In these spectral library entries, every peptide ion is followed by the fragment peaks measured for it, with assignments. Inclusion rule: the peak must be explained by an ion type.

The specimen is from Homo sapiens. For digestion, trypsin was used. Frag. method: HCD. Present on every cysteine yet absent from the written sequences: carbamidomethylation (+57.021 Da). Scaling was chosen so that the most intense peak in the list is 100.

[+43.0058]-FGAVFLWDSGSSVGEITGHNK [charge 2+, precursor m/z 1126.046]
> 1833.870/10 = y17
> 1815.863/3 = y17-H2O
> 1686.805/11 = y16
> 1669.772/2 = y16-NH3
> 1573.720/31 = y15
> 1555.712/5 = y15-H2O
> 1387.642/27 = y14
> 1369.629/4 = y14-H2O
> 1272.615/19 = y13
> 1254.610/2 = y13-H2O
> 1185.584/10 = y12
> 1128.567/6 = y11
> 1041.530/9 = y10
> 954.497/6 = y9
> 855.430/22 = y8
> 838.407/3 = y8-NH3
> 798.410/4 = y7
> 678.359/3 = b6
> 669.366/9 = y6
> 565.276/21 = b5
> 562.267/3 = int(FLWD)
> 556.283/19 = y5
> 538.273/2 = y5-H2O
> 455.235/13 = y4
> 418.208/87 = b4
> 398.214/8 = y3
> 390.214/5 = a4
> 375.202/6 = int(GAVF)
> 360.227/2 = int(VFL)
> 319.139/100 = b3
> 318.180/3 = int(AVF)
> 302.113/2 = int(WD)
> 291.145/6 = a3
> 261.156/6 = y2
> 248.103/43 = b2
> 247.144/7 = int(VF)
> 244.129/2 = y2-NH3
> 228.134/7 = int(GAV)
> 191.081/4 = b1
> 163.086/4 = a1
> 159.092/6 = imm W
> 129.102/6 = y1-H2O
> 120.080/7 = imm F
Estimated confidence: 0.99

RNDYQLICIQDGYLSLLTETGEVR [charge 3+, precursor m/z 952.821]
> 1476.681/12 = b12
> 1437.747/18 = y13
> 1304.644/18 = b10
> 1217.679/27 = y11
> 1176.579/24 = b9
> 1104.590/66 = y10
> 1063.498/22 = b8
> 1017.566/24 = y9
> 904.473/100 = y8
> 903.470/75 = b7
> 875.473/12 = a7
> 791.389/90 = y7
> 790.384/33 = b6
> 690.342/30 = y6
> 677.298/18 = b5
> 561.300/34 = y5
> 517.206/13 = int(CIQD)
> 460.252/18 = y4
> 402.181/11 = int(CIQ)
> 274.187/27 = y2
> 274.122/18 = int(IC)
> 242.149/16 = int(QL)
> 227.175/22 = int(LI)
> 201.124/14 = int(LS)
> 175.120/15 = y1
> 136.076/57 = imm Y
> 133.043/12 = imm C(cam)
Estimated confidence: 0.90

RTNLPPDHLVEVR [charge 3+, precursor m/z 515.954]
> 964.522/24 = y8
> 867.470/13 = y7
> 794.416/79 = b7
> 752.447/22 = y6
> 615.383/58 = y5
> 531.290/17 = y9^2+
> 522.784/14 = b9^2+
> 510.287/12 = p-H2O^3+ iso1
> 509.952/11 = p-H2O^3+
> 502.299/75 = y4
> 485.283/73 = b4
> 466.241/51 = b8^2+
> 457.289/30 = a4
> 457.237/10 = b8-H2O^2+
> 403.230/11 = y3
> 376.725/22 = y6^2+
> 372.199/27 = b3
> 310.140/10 = int(PPD)
> 274.188/69 = y2
> 257.160/8 = y2-NH3
> 213.160/10 = int(LV)
> 185.165/9 = int(LV-CO)
> 175.119/46 = y1
> 158.093/10 = y1-NH3
> 110.072/100 = imm H
> 102.055/10 = imm E
Estimated confidence: 0.99